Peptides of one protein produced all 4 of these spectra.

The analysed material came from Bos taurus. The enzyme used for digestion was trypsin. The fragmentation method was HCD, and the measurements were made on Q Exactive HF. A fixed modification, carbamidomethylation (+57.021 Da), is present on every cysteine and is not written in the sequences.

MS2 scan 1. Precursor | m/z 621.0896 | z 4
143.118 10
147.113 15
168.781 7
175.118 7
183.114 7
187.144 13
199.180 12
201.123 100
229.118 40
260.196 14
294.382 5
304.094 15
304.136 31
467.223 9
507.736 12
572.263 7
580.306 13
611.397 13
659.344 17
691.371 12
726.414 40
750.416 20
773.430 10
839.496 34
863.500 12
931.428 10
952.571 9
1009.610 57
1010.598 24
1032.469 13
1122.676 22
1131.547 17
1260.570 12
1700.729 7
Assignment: VETELRGVCDTVLGLLDTHLIK
Reliability: confident
Not ruled out: nothing close
Assigned peaks: y(1) at 147.113 | y(2) at 260.196 | y(3)++ at 187.144 | y(6) at 726.414 | y(7) at 839.496 | y(8) at 952.571 | y(9) at 1009.610 | y(10) at 1122.676 | b(2) at 229.118 | a(2) at 201.123 | int. LDTH at 467.223

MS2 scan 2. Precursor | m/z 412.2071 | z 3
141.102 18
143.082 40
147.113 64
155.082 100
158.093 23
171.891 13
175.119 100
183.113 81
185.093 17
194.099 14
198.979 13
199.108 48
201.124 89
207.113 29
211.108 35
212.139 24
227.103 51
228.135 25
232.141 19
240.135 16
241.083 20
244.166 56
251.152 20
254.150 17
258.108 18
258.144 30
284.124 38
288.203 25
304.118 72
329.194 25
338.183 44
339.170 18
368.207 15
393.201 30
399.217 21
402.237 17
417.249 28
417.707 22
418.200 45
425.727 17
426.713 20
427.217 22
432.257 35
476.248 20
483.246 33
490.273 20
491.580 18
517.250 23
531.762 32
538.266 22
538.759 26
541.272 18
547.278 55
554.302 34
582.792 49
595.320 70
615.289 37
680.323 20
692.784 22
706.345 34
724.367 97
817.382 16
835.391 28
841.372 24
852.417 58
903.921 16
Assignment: GPEVQEYREK
Reliability: confident
Not ruled out: nothing close
Assigned peaks: y(1) at 147.113 | y(3) at 432.257 | y(4) at 595.320 | y(5) at 724.367 | y(6) at 852.417 | y(6)++ at 426.713 | y(7)++ at 476.248 | y(9)+++ at 393.201 | b(2) at 155.082 | b(3) at 284.124 | y(2)-H2O at 258.144 | y(6)-NH3 at 835.391 | y(6)-H2O++ at 417.707 | y(6)-NH3++ at 418.200 | y(8)-H2O++ at 531.762 | y(6)++ isotope at 427.217

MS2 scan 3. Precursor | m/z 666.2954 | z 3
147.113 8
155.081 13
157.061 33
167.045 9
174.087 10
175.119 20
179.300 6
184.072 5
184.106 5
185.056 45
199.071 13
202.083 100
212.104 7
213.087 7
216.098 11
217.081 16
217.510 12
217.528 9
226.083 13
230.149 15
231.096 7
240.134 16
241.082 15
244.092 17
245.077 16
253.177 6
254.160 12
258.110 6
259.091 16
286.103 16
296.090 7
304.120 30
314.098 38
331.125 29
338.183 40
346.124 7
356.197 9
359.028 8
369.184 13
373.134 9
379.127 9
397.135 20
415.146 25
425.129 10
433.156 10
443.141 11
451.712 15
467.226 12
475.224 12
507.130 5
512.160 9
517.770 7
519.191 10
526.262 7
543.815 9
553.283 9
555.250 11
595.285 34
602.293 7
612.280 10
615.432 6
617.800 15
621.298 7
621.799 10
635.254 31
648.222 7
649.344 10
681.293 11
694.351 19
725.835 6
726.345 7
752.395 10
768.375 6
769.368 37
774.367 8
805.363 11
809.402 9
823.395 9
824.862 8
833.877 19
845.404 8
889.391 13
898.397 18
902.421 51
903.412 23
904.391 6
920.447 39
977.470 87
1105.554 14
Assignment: SNEESSEEKGPEVQEYR
Reliability: confident
Not ruled out: nothing close
Assigned peaks: y(1) at 175.119 | y(2) at 338.183 | y(3) at 467.226 | y(4) at 595.285 | y(5) at 694.351 | y(6) at 823.395 | y(7) at 920.447 | y(8) at 977.470 | y(9) at 1105.554 | y(9)++ at 553.283 | y(10)++ at 617.800 | y(12)++ at 725.835 | y(13)++ at 769.368 | y(14)++ at 833.877 | y(15)++ at 898.397 | b(2) at 202.083 | b(3) at 331.125 | y(7)-NH3 at 903.412 | y(15)-H2O++ at 889.391 | b(2)-H2O at 184.072 | b(2)-NH3 at 185.056 | b(3)-NH3 at 314.098 | b(4)-NH3 at 443.141 | a(2) at 174.087 | int. GP at 155.081 | int. ES-H2O at 199.071 | int. NE-CO at 216.098 | int. ES at 217.081 | int. NE-H2O at 226.083 | int. EE-CO at 231.096 | int. EE-H2O at 241.082 | int. NE at 244.092 | int. QE at 258.110 | int. EE at 259.091 | int. EES at 346.124 | int. NEE at 373.134 | int. EESS at 433.156

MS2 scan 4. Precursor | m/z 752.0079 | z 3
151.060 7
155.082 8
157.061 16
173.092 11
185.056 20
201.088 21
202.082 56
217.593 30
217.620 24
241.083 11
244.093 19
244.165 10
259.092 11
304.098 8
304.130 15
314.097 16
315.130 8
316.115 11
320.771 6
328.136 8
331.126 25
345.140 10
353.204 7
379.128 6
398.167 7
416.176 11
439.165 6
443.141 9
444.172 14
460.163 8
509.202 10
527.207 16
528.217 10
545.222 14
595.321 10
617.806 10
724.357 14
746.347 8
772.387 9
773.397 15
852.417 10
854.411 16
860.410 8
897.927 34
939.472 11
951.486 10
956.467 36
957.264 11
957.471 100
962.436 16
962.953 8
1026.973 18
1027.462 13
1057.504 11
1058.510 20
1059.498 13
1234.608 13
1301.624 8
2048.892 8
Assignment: SNEESSEEKGPEVQEYREK
Reliability: confident
Not ruled out: nothing close
Assigned peaks: y(4) at 595.321 | y(5) at 724.357 | y(6) at 852.417 | y(7) at 951.486 | y(10) at 1234.608 | y(10)++ at 617.806 | y(14)++ at 854.411 | y(15)++ at 897.927 | y(16)++ at 962.436 | y(17)++ at 1026.973 | b(2) at 202.082 | b(3) at 331.126 | b(4) at 460.163 | b(2)-NH3 at 185.056 | b(3)-NH3 at 314.097 | b(4)-NH3 at 443.141 | precursor-NH3+++ at 746.347
Probably mixed in: AEDGATPSPSNETPK/2 at m/z 750.84, with b(2) at 201.088 | y(2) at 244.165 | b(3) at 316.115 | b(5) at 444.172 | b(6) at 545.222 | y(7) at 772.387 | y(9) at 956.467

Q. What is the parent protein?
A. 14-3-3 protein sigma (SFN, Q0VC36).

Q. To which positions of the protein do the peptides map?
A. SNEESSEEKGPEVQEYR (69-85), SNEESSEEKGPEVQEYREK (69-87), GPEVQEYREK (78-87), VETELRGVCDTVLGLLDTHLIK (88-109).

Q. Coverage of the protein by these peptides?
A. Sequence coverage: 41/248 residues, 17%.